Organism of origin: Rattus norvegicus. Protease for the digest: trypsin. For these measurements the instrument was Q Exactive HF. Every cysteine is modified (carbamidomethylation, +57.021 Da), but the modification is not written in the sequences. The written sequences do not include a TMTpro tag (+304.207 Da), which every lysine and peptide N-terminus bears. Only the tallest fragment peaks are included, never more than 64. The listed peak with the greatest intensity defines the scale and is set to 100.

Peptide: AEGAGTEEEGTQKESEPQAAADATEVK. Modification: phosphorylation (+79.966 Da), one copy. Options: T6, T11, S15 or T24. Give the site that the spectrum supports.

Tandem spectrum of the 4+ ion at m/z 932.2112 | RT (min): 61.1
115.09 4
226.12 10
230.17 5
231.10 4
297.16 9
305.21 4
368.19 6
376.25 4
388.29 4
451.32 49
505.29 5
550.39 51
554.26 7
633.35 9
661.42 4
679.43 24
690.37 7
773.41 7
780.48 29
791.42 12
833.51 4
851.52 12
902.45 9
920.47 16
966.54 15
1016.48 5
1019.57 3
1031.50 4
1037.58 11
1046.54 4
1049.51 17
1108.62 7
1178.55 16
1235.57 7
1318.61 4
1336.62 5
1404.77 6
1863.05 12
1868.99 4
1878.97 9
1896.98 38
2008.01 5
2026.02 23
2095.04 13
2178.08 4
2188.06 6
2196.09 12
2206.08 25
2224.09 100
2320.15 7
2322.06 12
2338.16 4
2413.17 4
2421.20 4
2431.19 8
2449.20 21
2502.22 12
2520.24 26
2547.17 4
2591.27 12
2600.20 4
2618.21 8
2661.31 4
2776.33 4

The site is S15: AEGAGTEEEGTQKES[+79.9663]EPQAAADATEVK. Looking at b13 at 1896.98 and b14 at 2026.02, the match is with S15, not with T11. Agreement with b8 at 1049.51, b13 at 1896.98 and b14 at 2026.02 is found for S15 but not for T6. The signal assigned to y4 at 780.48, y5 at 851.52 and y6 at 966.54 is compatible with S15 and not with T24.

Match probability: 85%
Also possible: AEGAGTEEEGT[+79.9663]QKESEPQAAADATEVK 10%
Peak identities (best match):
| m/z | ion |
|---|---|
| 2224.09 | b16-H3PO4 |
| 550.39 | y2 |
| 451.32 | y1 |
| 1896.98 | b13 |
| 780.48 | y4 |
| 2520.24 | b19-H3PO4 |
| 679.43 | y3 |
| 2026.02 | b14 |
| 2449.20 | b18-H3PO4 |
| 1049.51 | b8 |
| 920.47 | b7 |
| 1178.55 | b9 |
| 966.54 | y6 |
| 2095.04 | b15-H3PO4 |
| 851.52 | y5 |
| 2591.27 | b20-H3PO4 |
| 2322.06 | b16 |
| 791.42 | b6 |
| 1037.58 | y7 |
| 226.12 | internal PQ |
| 633.35 | b4 |
| 1878.97 | b13-H2O |
| 297.16 | internal PQA |
| 902.45 | b7-H2O |
| 2618.21 | b19 |
| 690.37 | b5 |
| 554.26 | internal PQAAAD |
| 1235.57 | b10 |
| 1108.62 | y8 |
| 773.41 | b6-H2O |
| 1404.77 | y11 |
| 368.19 | internal PQAA |
| 505.29 | b2 |
| 2008.01 | b14-H2O |
| 1336.62 | b11 |
| 2547.17 | b18 |
| 661.42 | y3-H2O |
| 305.21 | tag ion |
| 1318.61 | b11-H2O |
| 1868.99 | a13 |
| 231.10 | internal TE |
| 376.25 | b1 |
| 833.51 | y5-H2O |
| 2600.20 | b19-H2O |
| 1031.50 | b8-H2O |
| 1019.57 | y7-H2O |